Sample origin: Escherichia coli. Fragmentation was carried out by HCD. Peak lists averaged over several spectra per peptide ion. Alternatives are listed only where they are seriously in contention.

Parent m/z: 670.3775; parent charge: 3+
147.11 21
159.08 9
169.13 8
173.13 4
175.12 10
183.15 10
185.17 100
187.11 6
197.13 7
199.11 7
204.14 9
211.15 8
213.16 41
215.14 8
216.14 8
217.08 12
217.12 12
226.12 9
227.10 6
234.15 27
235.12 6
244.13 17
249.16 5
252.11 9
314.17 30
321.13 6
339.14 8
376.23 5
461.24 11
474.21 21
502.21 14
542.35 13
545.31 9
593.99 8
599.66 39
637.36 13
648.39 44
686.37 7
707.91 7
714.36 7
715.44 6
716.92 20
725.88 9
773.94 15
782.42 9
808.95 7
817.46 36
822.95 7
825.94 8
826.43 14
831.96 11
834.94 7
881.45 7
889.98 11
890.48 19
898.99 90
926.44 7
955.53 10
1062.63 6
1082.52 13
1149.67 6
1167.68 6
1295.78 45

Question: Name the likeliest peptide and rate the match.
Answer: VIYSNHPDLVRPIASISK
Estimated confidence: 99%

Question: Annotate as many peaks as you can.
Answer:
m/z 147.11: y(1)
m/z 159.08: int(AS)
m/z 183.15: int(PI-CO)
m/z 185.17: a(2)
m/z 211.15: int(PI)
m/z 213.16: b(2)
m/z 216.14: y(2)-H2O
m/z 217.12: y(2)-NH3
m/z 234.15: y(2)
m/z 235.12: int(HP)
m/z 252.11: int(NH)
m/z 321.13: int(SNH-H2O)
m/z 339.14: int(SNH)
m/z 376.23: b(3)
m/z 502.21: int(YSNH)
m/z 542.35: y(10)^2+
m/z 545.31: y(15)^3+
m/z 599.66: y(16)^3+
m/z 637.36: y(17)^3+
m/z 648.39: y(12)^2+
m/z 686.37: a(6)
m/z 707.91: y(13)-H2O^2+
m/z 714.36: b(6)
m/z 715.44: y(7)
m/z 716.92: y(13)^2+
m/z 773.94: y(14)^2+
m/z 808.95: y(15)-NH3^2+
m/z 817.46: y(15)^2+
m/z 822.95: b(15)-H2O^2+
m/z 831.96: b(15)^2+
m/z 889.98: y(16)-H2O^2+
m/z 890.48: y(16)-NH3^2+
m/z 898.99: y(16)^2+
m/z 926.44: b(8)
m/z 955.53: y(17)^2+
m/z 1295.78: y(12)